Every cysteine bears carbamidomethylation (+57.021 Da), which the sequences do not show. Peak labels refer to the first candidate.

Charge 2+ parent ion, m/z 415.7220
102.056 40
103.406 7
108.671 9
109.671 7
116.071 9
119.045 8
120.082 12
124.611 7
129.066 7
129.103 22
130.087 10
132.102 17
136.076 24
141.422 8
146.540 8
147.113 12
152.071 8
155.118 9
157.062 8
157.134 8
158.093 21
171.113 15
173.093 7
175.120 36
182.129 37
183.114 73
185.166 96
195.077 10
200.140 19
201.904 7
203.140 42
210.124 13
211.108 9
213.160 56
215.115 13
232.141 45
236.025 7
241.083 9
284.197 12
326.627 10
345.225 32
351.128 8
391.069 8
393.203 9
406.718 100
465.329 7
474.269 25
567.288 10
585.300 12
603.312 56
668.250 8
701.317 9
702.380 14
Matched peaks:
ion	m/z
imm. E	102.056
y1-17	158.093
y1	175.120
a2	200.140
b2-18	210.124
b2-17	211.108
y2-17	215.115
y2	232.141
y3	345.225
parent-18(2+)	406.718
y4	474.269
y5-18	585.300
y5	603.312
y6	702.380
ID: QVEELGR
Probability correct: 0.99
Not ruled out: none in contention
PTMs: none; Intensity explained: 40%; Order taken from the database: none

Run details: Organism: Brugia malayi. Conditions of this sample: material: whole worms; time: adult male; treatment: PNGase F deglycosylation in 18O water; extract: total tryptic peptides (no enrichment). Digestion: trypsin. Mass spectrometer used: Q Exactive.